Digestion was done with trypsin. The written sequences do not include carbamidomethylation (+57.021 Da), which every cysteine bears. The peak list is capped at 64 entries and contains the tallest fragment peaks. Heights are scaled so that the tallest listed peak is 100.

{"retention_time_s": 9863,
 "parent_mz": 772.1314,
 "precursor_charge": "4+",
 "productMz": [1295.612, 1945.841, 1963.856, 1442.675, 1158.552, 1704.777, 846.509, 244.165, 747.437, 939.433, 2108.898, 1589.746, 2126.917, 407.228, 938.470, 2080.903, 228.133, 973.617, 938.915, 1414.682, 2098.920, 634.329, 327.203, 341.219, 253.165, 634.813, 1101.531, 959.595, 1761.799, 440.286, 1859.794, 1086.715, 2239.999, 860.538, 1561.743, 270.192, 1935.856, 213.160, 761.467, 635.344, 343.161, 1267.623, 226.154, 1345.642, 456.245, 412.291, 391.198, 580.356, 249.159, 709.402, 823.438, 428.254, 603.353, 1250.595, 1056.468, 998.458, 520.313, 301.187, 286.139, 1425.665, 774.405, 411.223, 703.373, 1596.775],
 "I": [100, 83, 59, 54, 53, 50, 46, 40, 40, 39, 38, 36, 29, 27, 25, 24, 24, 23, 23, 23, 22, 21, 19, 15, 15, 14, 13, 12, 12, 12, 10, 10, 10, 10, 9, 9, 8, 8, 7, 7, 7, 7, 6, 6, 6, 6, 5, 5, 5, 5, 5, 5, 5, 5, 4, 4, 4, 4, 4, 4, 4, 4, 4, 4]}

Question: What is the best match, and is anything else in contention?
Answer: {"IRPVNENDYGHFFN[Deamidated]GDSYIVLNIYPK": "95%"}

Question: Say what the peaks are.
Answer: 213.160 = internal IV | 226.154 = y2-H2O | 228.133 = internal LN | 244.165 = y2 | 253.165 = b2-NH3 | 270.192 = b2 | 327.203 = internal VLN | 341.219 = internal LNI | 343.161 = internal VNE | 391.198 = internal NIY | 407.228 = y3 | 440.286 = internal IVLN | 520.313 = y4 | 580.356 = b5 | 709.402 = b6 | 747.437 = y6 | 823.438 = b7 | 846.509 = y7 | 938.470 = b8 | 938.915 = b16^2+ | 959.595 = y8 | 1101.531 = b9 | 1158.552 = b10 | 1267.623 = a11 | 1295.612 = b11 | 1414.682 = a12 | 1425.665 = b12-NH3 | 1442.675 = b12 | 1561.743 = a13 | 1589.746 = b13 | 1704.777 = b14 | 1761.799 = b15 | 1859.794 = b16-NH3 | 1935.856 = a17 | 1945.841 = b17-H2O | 1963.856 = b17 | 2098.920 = a18 | 2108.898 = b18-H2O | 2126.917 = b18 | 2239.999 = b19

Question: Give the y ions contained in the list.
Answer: y2, y3, y4, y6, y7 and y8.

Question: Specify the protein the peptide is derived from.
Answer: Putative gelsolin (A0A3Q0KUI2), residues 60 to 85.

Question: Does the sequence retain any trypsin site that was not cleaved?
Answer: No missed cleavages.

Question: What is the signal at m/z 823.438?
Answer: It is b7 at m/z 823.438: the first 7 residues (IRPVNEN), charge 1+.